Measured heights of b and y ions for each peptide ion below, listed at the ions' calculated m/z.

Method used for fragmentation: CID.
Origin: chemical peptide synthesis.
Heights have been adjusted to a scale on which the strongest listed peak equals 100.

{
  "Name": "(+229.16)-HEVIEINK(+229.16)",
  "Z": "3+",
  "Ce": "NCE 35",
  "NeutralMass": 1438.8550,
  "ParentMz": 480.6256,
  "mz": [245.663, 298.174, 302.205, 354.716, 367.229, 376.276, 419.237, 423.268, 472.803, 490.319, 496.272, 532.801, 595.340, 603.403, 708.424, 732.445, 837.467, 950.551],
  "relInt": [2, 7, 11, 19, 3, 14, 100, 5, 1, 51, 2, 19, 20, 16, 11, 7, 17, 1],
  "ion": ["y2++", "b3++", "y3++", "b4++", "b1+", "y1+", "b5++", "y5++", "y6++", "y2+", "b2+", "b7++", "b3+", "y3+", "b4+", "y4+", "b5+", "b6+"]
}

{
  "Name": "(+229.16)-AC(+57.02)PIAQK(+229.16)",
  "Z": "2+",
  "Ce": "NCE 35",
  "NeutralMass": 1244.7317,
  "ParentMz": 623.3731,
  "mz": [301.207, 344.731, 376.276, 393.258, 461.238, 473.273, 504.334, 558.291, 575.371, 671.375, 688.456, 742.412, 785.508, 870.471, 945.539],
  "relInt": [27, 3, 43, 6, 57, 16, 23, 11, 72, 22, 8, 22, 100, 19, 32],
  "ion": ["b1+", "y4++", "y1+", "y5++", "b2+", "y6++", "y2+", "b3+", "y3+", "b4+", "y4+", "b5+", "y5+", "b6+", "y6+"]
}

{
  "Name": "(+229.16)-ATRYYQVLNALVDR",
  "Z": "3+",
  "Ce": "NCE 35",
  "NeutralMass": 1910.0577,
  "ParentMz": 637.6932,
  "mz": [279.682, 301.207, 389.214, 402.255, 442.745, 502.298, 506.774, 556.309, 558.356, 573.336, 612.851, 669.872, 687.378, 705.391, 721.419, 755.412, 761.933, 800.462, 805.936, 811.467, 868.980, 884.483, 899.531, 1012.541, 1027.589],
  "relInt": [4, 2, 4, 2, 2, 9, 26, 9, 2, 13, 26, 63, 24, 100, 2, 2, 48, 22, 4, 17, 15, 4, 11, 4, 2],
  "ion": ["b3++", "b1+", "y3+", "b2+", "b5++", "y4+", "b6++", "b7++", "b3+", "y5+", "b8++", "b9++", "y6+", "b10++", "b4+", "y12++", "b11++", "y7+", "y13++", "b12++", "b13++", "b5+", "y8+", "b6+", "y9+"]
}

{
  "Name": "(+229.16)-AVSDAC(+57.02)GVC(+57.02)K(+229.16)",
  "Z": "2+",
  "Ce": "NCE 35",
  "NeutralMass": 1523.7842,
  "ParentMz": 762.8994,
  "mz": [376.276, 536.306, 602.335, 692.396, 923.464, 1125.523, 1149.523],
  "relInt": [20, 20, 100, 20, 60, 20, 20],
  "ion": ["y1+", "y2+", "b4+", "y4+", "y6+", "y8+", "b9+"]
}

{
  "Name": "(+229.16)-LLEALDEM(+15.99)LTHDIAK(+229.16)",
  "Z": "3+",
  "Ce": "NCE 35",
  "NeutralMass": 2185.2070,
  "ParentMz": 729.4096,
  "mz": [343.254, 376.276, 406.745, 447.313, 456.338, 457.269, 513.811, 560.397, 585.381, 587.329, 651.850, 656.418, 675.424, 709.363, 756.402, 765.905, 769.502, 801.424, 812.483, 813.916, 865.945, 870.458, 884.529, 905.977, 913.530, 922.487, 1013.572, 1026.615, 1160.607, 1273.691, 1374.739],
  "relInt": [10, 30, 41, 83, 8, 18, 6, 81, 20, 18, 48, 24, 100, 6, 16, 5, 34, 13, 56, 83, 10, 47, 68, 26, 29, 19, 30, 7, 14, 10, 15],
  "ion": ["b1+", "y1+", "y5++", "y2+", "b2+", "y6++", "y7++", "y3+", "b3+", "y8++", "y9++", "b4+", "y4+", "y10++", "b11++", "y11++", "b5+", "y12++", "y5+", "b12++", "y13++", "b13++", "b6+", "b14++", "y6+", "y14++", "b7+", "y7+", "b8+", "b9+", "b10+"]
}